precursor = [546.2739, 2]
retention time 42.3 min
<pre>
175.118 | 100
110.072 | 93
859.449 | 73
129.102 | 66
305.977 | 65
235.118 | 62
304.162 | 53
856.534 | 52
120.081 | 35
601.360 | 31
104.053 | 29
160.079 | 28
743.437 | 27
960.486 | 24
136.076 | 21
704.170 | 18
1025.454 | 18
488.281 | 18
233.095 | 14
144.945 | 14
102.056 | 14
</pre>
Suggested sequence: MTEELEALR [high, 99%]
Mods: none | Formula: C45H78N12O17S | Monoisotopic mass: 1090.5329 Da | Mass error: +0.4 ppm | Neutral mass: 1090.533 Da
Peak labels:
<pre>
175.118 | 100 (y1)
110.072 | 93 (?)
859.449 | 73 (y7)
129.102 | 66 (?)
305.977 | 65 (?)
235.118 | 62 (?)
304.162 | 53 (?)
856.534 | 52 (?)
120.081 | 35 (?)
601.360 | 31 (y5)
104.053 | 29 (imm M)
160.079 | 28 (?)
743.437 | 27 (?)
960.486 | 24 (y8)
136.076 | 21 (?)
704.170 | 18 (?)
1025.454 | 18 (?)
488.281 | 18 (y4)
233.095 | 14 (b2)
144.945 | 14 (?)
102.056 | 14 (imm E)
</pre>

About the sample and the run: Biological source: Homo sapiens. Sample details: run type: fraction series; material: kidney cortex biopsy, pooled; fraction: gel slice 04. Proteolytic enzyme: trypsin. Acquired on Q Exactive HF.